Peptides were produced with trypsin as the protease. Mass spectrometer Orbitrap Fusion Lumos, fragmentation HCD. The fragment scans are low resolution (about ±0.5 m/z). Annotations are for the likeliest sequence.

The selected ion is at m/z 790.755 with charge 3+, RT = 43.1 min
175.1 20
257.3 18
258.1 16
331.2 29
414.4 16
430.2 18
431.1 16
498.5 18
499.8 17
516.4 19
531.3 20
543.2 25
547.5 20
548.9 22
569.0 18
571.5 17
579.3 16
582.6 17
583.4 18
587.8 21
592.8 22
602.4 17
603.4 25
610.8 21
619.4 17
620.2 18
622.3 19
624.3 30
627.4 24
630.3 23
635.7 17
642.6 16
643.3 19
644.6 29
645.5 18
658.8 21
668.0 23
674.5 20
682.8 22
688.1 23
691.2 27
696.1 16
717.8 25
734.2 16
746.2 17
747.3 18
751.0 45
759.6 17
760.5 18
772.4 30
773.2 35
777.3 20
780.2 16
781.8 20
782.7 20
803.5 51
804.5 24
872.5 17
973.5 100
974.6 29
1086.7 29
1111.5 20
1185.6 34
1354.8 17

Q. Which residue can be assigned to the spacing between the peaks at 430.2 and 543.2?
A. The difference is 113.0, which corresponds to leucine or isoleucine (L/I), residue mass 113.1.

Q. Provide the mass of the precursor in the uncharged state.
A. First m/z − 1.00728, then × 3: 2369.243 Da.

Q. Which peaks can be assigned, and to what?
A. 973.5 [y9], 803.5 [y7], 1185.6 [b11 or y11], 772.4 [b7], 1086.7 [y10], 331.2 [b3], 974.6 [y9 13C], 603.4 [y5], 543.2 [b5], 804.5 [y7 13C], 674.5 [y6], 175.1 [y1], 516.4 [y4], 643.3 [b12^2], 430.2 [b4]

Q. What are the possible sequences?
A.
1. SNEVLTQNGIEVIGIEASELVR [99%]

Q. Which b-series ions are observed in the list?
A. b3, b4, b5, b7 and b12.

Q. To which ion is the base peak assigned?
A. m/z 973.5 is assigned as y9, that is, the last 9 residues (GIEASELVR), charge 1+.